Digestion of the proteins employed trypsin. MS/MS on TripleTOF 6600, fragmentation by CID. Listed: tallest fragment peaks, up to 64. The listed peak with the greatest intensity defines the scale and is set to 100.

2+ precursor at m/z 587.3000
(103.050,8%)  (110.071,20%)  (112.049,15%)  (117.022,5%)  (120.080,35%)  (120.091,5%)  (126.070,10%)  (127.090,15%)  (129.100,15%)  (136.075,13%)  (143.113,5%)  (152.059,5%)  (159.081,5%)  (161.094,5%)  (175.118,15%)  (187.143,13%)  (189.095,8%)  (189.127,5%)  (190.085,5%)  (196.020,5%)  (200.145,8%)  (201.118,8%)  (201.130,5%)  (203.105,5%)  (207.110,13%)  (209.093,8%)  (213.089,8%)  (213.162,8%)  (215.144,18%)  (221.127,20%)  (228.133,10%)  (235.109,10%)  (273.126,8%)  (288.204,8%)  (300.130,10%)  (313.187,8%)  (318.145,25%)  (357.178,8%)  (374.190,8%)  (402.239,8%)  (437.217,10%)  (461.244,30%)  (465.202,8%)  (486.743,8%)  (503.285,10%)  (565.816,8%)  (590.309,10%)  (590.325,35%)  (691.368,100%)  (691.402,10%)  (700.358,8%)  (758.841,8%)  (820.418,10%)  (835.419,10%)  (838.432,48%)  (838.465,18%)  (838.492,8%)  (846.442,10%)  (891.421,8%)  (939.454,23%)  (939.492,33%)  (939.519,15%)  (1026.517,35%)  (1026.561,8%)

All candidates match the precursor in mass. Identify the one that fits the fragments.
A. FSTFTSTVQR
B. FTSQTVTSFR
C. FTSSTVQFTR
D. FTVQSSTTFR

The peptide is FSTFTSTVQR (A).

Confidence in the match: firm
Labelled peaks:
120.080: imm. F
175.118: y1
207.110: a2
228.133: int. VQ
235.109: b2
318.145: b3-H2O
402.239: y3
461.244: y8-H2O 2+
465.202: b4-H2O
503.285: y4
590.325: y5
691.368: y6
820.418: y7-H2O
838.432: y7
939.492: y8
1026.517: y9